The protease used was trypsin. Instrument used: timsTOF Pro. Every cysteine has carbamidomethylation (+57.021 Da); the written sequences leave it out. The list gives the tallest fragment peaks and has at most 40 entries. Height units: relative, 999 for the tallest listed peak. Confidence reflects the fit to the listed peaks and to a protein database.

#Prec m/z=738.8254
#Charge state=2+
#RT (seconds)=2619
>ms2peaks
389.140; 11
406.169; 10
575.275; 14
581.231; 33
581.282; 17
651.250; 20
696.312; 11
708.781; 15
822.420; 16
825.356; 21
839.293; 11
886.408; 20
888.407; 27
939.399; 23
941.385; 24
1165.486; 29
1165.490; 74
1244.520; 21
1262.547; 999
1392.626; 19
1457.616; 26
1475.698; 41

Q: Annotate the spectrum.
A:
m/z 1262.547: y10
m/z 1165.490: y9
m/z 939.399: y7
m/z 825.356: y6
m/z 581.282: y4
m/z 696.312: y5

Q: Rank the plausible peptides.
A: DVPPENEDFMQR, 0.99

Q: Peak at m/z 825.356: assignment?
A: That's y6 at m/z 825.356, in other words the last 6 residues (EDFMQR), charge 1+.